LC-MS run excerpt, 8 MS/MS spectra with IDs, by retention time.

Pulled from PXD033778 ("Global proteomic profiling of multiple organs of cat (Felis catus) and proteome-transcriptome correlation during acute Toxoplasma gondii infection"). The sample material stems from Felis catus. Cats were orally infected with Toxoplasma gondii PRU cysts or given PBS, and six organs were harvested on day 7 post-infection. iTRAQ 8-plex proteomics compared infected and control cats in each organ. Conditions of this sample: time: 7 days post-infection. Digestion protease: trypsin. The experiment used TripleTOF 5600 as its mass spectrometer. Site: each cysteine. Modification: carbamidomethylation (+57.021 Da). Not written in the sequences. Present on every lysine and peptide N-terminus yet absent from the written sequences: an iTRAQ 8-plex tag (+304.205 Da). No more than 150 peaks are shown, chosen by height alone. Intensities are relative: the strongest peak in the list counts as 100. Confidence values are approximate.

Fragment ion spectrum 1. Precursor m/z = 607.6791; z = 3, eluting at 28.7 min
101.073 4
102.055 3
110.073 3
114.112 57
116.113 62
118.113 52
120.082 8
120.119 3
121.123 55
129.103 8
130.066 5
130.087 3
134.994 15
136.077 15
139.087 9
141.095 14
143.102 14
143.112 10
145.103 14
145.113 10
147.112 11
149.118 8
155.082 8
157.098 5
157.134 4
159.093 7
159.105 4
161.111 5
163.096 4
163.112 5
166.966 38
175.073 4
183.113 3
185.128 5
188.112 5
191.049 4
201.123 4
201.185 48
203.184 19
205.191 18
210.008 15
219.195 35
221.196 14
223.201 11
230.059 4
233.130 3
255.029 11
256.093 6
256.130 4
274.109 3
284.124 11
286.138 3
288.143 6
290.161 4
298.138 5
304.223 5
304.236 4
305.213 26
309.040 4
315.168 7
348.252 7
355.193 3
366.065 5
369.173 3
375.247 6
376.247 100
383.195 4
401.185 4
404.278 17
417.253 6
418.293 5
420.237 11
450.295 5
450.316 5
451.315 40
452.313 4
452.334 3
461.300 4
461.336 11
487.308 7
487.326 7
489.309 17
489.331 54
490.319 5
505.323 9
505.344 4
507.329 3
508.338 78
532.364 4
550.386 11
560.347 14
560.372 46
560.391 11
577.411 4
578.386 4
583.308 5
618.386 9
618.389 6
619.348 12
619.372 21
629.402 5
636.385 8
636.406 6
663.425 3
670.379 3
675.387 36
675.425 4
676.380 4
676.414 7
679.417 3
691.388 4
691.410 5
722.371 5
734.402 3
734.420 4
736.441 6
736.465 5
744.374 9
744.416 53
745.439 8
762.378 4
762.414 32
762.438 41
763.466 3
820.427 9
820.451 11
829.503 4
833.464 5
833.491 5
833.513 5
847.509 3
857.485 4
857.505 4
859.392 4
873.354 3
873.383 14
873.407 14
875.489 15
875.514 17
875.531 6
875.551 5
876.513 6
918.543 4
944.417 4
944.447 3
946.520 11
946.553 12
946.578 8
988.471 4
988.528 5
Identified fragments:
- Imm-E, 102.055
- reporter ion, 114.112
- reporter ion, 116.113
- reporter ion, 118.113
- reporter ion, 120.119
- reporter ion, 121.123
- Imm-W, 159.093
- intact tag, 305.213
- b1, 404.278
- y5 2+, 417.253
- y1, 451.315
- b2-H2O, 487.326
- b2, 505.323
- y2, 550.386
- y3, 679.417
- b3, 691.410
- y4, 736.441
- b4, 820.451
- y5, 833.513
- b6, 988.528
Proposed peptide: VTWEPAPGEVK
Estimated probability: 90%
Share of listed intensity explained: 22%
Bond coverage: 9 of 10
Neutral mass: 1820.015 Da
Order not shown by the fragments: P5-A6

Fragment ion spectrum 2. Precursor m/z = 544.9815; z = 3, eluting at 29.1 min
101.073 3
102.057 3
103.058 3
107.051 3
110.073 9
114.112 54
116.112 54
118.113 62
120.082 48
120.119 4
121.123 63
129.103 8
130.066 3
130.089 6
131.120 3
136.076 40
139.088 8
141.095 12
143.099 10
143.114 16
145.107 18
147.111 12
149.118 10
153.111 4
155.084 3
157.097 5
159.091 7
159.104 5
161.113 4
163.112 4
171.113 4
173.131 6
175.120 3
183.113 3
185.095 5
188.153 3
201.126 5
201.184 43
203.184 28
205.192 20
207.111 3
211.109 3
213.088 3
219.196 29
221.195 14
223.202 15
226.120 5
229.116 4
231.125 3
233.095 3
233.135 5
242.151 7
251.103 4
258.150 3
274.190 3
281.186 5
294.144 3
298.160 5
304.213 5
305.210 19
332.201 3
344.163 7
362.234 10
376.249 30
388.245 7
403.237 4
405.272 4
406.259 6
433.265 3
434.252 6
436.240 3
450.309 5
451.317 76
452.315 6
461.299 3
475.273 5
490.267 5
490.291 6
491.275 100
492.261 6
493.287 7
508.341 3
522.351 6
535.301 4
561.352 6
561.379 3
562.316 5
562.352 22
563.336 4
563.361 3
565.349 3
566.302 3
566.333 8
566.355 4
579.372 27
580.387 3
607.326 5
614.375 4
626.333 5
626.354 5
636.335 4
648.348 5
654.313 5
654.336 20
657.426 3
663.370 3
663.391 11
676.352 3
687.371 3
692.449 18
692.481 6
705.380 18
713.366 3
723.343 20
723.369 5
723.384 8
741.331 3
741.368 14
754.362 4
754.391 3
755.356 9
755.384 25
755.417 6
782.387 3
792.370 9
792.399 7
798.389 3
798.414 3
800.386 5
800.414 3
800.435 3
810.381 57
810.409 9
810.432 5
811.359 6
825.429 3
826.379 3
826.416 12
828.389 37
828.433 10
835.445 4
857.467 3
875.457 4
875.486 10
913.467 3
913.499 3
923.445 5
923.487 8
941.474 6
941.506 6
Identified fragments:
- reporter ion, 114.112
- reporter ion, 116.112
- reporter ion, 118.113
- reporter ion, 120.119
- reporter ion, 121.123
- Imm-Y, 136.076
- LQ internal, 242.151
- YS internal, 251.103
- intact tag, 305.210
- b1, 376.249
- y1, 451.317
- b2, 491.275
- y2-NH3, 562.352
- y2, 579.372
- a3, 626.333
- b3-H2O, 636.335
- b3, 654.336
- y3, 692.449
- b4-H2O, 723.369
- b4, 741.368
- b5-H2O, 810.381
- b5, 828.389
- b6-H2O, 923.487
- b6, 941.474
Proposed peptide: ADYSSILQK
Estimated probability: 99%
Share of listed intensity explained: 46%
Bond coverage: 8 of 8
Neutral mass: 1631.923 Da
Order not shown by the fragments: none

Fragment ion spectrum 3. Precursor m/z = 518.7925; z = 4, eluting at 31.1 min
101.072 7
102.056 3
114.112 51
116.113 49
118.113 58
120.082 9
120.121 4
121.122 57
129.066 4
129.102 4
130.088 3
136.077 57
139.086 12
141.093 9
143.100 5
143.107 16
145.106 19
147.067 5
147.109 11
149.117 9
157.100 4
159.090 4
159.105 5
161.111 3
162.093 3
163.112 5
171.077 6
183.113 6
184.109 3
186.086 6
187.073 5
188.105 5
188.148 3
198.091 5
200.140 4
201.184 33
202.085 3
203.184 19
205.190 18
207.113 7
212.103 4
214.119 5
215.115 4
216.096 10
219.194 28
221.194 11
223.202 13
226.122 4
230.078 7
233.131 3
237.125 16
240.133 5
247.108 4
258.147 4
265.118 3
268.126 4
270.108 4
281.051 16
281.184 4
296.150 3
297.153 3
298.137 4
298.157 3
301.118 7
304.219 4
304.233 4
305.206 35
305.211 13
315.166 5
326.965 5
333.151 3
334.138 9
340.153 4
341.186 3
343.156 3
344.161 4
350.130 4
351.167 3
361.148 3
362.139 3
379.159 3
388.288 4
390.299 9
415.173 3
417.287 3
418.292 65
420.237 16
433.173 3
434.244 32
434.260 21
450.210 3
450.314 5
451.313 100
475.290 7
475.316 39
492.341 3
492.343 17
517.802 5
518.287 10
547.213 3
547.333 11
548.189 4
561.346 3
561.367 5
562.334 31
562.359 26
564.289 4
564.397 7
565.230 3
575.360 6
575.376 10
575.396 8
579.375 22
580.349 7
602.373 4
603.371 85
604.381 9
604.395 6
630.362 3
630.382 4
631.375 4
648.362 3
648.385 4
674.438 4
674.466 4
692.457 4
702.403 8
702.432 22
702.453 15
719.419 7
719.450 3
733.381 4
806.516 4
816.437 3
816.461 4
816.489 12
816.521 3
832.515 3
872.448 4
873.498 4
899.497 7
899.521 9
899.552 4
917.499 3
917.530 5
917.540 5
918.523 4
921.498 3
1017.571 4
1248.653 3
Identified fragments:
- reporter ion, 114.112
- reporter ion, 116.113
- reporter ion, 118.113
- reporter ion, 120.121
- reporter ion, 121.122
- Imm-Y, 136.077
- VNT-H2O internal, 297.153
- intact tag, 305.211
- VNT internal, 315.166
- NTY-H2O internal, 361.148
- NTY internal, 379.159
- a1, 390.299
- b1, 418.292
- y1, 451.313
- b2, 475.316
- y2-H2O, 561.367
- y2-NH3, 562.359
- a3, 575.376
- y2, 579.375
- b3, 603.371
- y3, 692.457
- b4, 702.453
- y4, 806.516
- b5, 816.489
- b6-H2O, 899.521
- b6, 917.540
- b9-H2O, 1248.653
Proposed peptide: LGQVNTYADNLQK
Estimated probability: 99%
Share of listed intensity explained: 45%
Bond coverage: 10 of 12
Neutral mass: 2071.141 Da
Order not shown by the fragments: Y7-D9

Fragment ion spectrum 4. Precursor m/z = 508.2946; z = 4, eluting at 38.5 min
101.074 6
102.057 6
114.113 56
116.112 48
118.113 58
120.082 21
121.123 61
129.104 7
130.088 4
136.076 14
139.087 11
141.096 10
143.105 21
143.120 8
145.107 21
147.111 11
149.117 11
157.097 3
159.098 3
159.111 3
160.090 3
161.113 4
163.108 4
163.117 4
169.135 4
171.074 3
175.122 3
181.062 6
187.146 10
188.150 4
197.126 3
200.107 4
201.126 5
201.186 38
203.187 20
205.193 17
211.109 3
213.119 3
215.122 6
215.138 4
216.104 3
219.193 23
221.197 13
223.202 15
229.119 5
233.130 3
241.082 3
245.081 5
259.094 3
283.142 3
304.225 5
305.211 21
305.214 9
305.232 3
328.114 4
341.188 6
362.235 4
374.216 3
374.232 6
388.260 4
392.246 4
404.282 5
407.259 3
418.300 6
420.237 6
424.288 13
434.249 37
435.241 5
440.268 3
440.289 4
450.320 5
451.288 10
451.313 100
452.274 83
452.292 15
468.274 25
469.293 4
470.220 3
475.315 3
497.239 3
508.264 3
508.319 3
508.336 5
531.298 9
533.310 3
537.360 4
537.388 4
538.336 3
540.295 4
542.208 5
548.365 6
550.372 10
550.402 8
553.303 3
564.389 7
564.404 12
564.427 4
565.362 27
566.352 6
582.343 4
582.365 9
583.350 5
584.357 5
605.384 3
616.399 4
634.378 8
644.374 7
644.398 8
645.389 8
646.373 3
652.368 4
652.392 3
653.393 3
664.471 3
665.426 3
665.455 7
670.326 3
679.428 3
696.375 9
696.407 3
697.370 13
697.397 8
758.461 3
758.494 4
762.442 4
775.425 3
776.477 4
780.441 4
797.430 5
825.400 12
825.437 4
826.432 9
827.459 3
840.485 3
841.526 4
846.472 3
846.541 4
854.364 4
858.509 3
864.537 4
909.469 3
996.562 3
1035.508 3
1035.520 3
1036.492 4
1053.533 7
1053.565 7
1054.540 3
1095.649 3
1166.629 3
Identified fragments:
- reporter ion, 114.113
- reporter ion, 116.112
- reporter ion, 118.113
- reporter ion, 121.123
- intact tag, 305.211
- y4-H2O 2+, 388.260
- a1, 424.288
- y1, 451.313
- b1, 452.274
- a2, 537.360
- y2, 564.404
- b2, 565.362
- b3-H2O, 634.378
- b3, 652.392
- y3, 665.455
- b4-H2O, 762.442
- y4-NH3, 776.477
- b4, 780.441
- y5-H2O, 846.541
- y5, 864.537
- b7-H2O, 1035.520
- b7, 1053.565
- b8, 1166.629
Proposed peptide: FLSQESGIAQTLK
Estimated probability: 99%
Share of listed intensity explained: 39%
Bond coverage: 9 of 12
Neutral mass: 2029.149 Da
Order not shown by the fragments: E5-G7, A9-Q10

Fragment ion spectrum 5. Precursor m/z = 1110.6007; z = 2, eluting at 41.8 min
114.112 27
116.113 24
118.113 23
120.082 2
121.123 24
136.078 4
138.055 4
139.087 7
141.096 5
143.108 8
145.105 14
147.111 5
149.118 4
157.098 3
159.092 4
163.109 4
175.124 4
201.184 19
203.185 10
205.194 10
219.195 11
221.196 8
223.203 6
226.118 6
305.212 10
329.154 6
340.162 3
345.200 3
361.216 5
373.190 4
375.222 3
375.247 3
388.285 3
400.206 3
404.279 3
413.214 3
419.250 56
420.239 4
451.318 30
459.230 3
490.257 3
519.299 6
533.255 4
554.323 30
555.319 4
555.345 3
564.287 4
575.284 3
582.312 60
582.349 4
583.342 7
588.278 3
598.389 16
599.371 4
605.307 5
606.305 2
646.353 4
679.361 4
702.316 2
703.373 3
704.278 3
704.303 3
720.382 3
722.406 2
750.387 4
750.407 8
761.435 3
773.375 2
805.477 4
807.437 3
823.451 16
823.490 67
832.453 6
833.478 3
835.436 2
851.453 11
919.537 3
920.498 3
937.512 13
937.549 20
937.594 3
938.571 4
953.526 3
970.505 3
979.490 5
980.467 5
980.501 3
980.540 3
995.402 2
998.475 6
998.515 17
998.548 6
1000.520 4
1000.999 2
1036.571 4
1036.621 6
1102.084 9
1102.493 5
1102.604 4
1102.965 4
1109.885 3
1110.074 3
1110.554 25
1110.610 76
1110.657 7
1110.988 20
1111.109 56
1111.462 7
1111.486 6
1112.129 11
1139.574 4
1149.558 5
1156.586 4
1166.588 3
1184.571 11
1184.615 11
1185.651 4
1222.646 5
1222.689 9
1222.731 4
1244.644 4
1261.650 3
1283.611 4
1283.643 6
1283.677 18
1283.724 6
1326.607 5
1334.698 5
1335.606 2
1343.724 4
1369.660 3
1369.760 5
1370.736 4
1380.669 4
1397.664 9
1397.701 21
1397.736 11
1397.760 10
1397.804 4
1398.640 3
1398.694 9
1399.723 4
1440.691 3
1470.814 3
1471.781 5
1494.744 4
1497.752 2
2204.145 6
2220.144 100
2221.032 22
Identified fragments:
- reporter ion, 114.112
- reporter ion, 116.113
- reporter ion, 118.113
- reporter ion, 121.123
- Imm-Y, 136.078
- Imm-W, 159.092
- PQ internal, 226.118
- intact tag, 305.212
- NPQ internal, 340.162
- b1, 419.250
- y1, 451.318
- a2, 554.323
- b2, 582.312
- y2, 598.389
- b3, 679.361
- b4, 750.407
- y4, 823.490
- b5, 851.453
- y5-NH3, 920.498
- y5, 937.549
- b6, 998.515
- y6, 1036.621
- p-NH3 2+, 1102.084
- p 2+, 1110.610
- p 2+ iso1, 1111.109
- b7-H2O, 1166.588
- b7, 1184.615
- y7, 1222.689
- b8, 1283.677
- y8, 1369.760
- b9-NH3, 1380.669
- b9, 1397.701
- y9, 1470.814
- b10, 1494.744
Proposed peptide: NYPATFWVNPQFK
Estimated probability: 99%
Share of listed intensity explained: 48%
Bond coverage: 12 of 12
Neutral mass: 2219.187 Da
Order not shown by the fragments: none

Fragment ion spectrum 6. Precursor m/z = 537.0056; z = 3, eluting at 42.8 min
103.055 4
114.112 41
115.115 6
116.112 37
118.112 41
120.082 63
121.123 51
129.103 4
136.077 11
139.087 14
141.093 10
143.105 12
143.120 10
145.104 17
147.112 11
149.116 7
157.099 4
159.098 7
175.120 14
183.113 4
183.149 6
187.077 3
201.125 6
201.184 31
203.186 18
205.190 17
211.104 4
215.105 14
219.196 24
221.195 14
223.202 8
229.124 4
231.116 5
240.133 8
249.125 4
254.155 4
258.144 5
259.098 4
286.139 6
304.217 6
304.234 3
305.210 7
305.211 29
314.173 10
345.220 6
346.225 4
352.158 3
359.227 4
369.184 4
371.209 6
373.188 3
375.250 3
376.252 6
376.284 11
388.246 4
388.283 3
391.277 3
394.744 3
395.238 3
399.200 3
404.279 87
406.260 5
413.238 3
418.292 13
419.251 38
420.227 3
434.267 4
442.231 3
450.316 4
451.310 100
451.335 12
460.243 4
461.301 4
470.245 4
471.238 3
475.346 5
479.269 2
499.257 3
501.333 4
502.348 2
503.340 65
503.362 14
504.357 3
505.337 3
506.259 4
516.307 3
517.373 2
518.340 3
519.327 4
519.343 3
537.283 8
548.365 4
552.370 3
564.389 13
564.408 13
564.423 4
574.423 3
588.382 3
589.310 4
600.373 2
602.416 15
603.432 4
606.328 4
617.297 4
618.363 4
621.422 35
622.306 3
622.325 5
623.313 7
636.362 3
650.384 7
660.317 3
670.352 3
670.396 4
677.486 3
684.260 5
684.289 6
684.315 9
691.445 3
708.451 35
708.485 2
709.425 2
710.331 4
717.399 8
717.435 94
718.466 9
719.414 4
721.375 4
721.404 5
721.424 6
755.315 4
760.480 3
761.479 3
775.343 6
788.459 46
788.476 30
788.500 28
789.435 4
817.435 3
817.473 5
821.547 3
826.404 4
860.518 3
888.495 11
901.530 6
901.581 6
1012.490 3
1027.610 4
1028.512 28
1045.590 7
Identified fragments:
- reporter ion, 114.112
- reporter ion, 115.115
- reporter ion, 116.112
- reporter ion, 118.112
- reporter ion, 121.123
- LSG-H2O internal, 240.133
- LSG internal, 258.144
- VDA internal, 286.139
- intact tag, 305.211
- a1, 376.284
- b1, 404.279
- y1, 451.310
- a2, 475.346
- b2, 503.340
- y2, 564.408
- a3, 574.423
- b3, 602.416
- y3, 621.422
- y4, 708.451
- b4, 717.435
- a5, 760.480
- b5, 788.476
- y5, 821.547
- b6, 901.581
- b8-H2O, 1027.610
Proposed peptide: VVVDALSGLK
Estimated probability: 99%
Share of listed intensity explained: 45%
Bond coverage: 9 of 9
Neutral mass: 1607.995 Da
Order not shown by the fragments: none

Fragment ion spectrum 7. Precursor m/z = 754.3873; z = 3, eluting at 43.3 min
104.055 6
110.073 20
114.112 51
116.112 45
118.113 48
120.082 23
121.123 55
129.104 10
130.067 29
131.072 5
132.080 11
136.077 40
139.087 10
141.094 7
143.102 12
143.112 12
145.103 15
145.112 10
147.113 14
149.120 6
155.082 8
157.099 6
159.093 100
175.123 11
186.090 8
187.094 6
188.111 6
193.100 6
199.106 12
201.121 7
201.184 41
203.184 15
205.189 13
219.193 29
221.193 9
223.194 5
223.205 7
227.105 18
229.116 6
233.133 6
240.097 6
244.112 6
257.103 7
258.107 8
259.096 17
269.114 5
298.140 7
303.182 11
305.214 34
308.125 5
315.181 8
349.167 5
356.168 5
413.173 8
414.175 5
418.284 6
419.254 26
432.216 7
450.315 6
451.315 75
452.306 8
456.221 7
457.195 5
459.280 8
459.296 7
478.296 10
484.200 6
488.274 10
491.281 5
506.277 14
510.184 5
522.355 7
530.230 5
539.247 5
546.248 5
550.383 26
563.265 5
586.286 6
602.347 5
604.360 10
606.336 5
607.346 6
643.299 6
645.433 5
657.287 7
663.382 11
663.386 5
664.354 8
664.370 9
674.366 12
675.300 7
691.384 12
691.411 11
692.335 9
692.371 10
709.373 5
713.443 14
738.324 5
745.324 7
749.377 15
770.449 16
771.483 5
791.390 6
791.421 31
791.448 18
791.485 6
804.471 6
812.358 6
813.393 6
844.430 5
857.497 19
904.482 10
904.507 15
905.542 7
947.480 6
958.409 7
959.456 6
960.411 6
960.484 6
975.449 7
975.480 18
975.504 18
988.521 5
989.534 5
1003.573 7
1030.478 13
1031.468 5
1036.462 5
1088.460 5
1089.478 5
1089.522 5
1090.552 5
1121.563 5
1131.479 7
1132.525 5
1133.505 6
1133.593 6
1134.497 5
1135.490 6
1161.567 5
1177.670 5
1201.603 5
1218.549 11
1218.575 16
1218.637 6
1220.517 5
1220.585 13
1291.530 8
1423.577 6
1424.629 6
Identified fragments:
- reporter ion, 114.112
- reporter ion, 116.112
- reporter ion, 118.113
- reporter ion, 121.123
- Imm-Y, 136.077
- Imm-W, 159.093
- SGY internal, 308.125
- b1, 419.254
- y1, 451.315
- a2, 478.296
- b2-H2O, 488.274
- b2, 506.277
- y2, 550.383
- a3, 664.370
- b3, 692.371
- y3, 713.443
- b4, 749.377
- y5, 857.497
- a6, 947.480
- b6, 975.480
- b7, 1161.567
- b8, 1218.575
Proposed peptide: NSWGPEWGWSGYVK
Estimated probability: 99%
Share of listed intensity explained: 35%
Bond coverage: 11 of 13
Neutral mass: 2260.140 Da
Order not shown by the fragments: P5-E6, S10-G11

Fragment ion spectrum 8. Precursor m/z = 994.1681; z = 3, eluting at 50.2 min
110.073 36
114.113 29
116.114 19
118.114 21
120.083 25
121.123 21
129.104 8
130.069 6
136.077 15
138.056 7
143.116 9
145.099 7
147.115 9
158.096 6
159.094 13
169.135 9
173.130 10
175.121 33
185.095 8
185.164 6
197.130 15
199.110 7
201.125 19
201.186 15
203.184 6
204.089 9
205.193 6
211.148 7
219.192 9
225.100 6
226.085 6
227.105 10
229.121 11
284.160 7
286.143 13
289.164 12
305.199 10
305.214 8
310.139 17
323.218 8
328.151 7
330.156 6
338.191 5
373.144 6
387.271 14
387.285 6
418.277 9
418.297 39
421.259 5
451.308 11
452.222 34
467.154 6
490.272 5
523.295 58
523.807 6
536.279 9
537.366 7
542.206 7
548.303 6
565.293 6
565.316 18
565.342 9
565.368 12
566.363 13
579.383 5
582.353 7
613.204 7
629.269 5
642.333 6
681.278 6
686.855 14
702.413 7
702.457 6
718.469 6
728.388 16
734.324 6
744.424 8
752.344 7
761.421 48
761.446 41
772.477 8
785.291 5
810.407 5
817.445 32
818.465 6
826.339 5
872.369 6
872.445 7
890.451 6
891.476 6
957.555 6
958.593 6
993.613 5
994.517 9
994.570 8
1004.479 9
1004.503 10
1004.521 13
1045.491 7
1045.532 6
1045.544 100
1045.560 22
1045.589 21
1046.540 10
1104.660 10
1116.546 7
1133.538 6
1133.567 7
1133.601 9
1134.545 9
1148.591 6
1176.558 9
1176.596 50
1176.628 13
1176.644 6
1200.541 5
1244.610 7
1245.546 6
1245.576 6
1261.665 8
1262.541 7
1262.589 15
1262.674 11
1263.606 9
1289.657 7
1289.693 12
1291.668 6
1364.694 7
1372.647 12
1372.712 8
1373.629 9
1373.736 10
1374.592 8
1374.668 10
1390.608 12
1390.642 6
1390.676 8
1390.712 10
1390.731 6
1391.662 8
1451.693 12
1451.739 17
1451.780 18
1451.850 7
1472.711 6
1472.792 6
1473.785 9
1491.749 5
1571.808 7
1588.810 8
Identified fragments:
- Imm-H, 110.073
- reporter ion, 114.113
- reporter ion, 116.114
- reporter ion, 118.114
- reporter ion, 121.123
- Imm-Y, 136.077
- PV-CO internal, 169.135
- TV-CO internal, 173.130
- y1, 175.121
- PV internal, 197.130
- EP-CO internal, 199.110
- TV internal, 201.125
- EP internal, 227.105
- DL internal, 229.121
- y2, 289.164
- intact tag, 305.214
- b1, 418.297
- y3, 452.222
- b6 2+, 523.295
- a2, 537.366
- y4, 565.316
- b2, 565.368
- b9-H2O 2+, 686.855
- b3, 702.413
- y6, 761.421
- b4, 817.445
- y7-H2O, 872.445
- y8, 1004.521
- b6, 1045.560
- y9-NH3, 1116.546
- y9, 1133.567
- b7, 1176.596
- y10-H2O, 1244.610
- y10-NH3, 1245.576
- y10, 1262.589
- b8, 1289.693
- y11-H2O, 1372.647
- b9-H2O, 1372.712
- y11-NH3, 1373.629
- y11, 1390.676
- b9, 1390.712
- y12-NH3, 1472.711
- b10-H2O, 1473.785
Proposed peptide: IFHDLDMLTTVQEENEPVIYNR
Estimated probability: 99%
Share of listed intensity explained: 43%
Bond coverage: 17 of 21
Neutral mass: 2979.482 Da
Order not shown by the fragments: L5-D6, T10-V11, N15-E16, P17-V18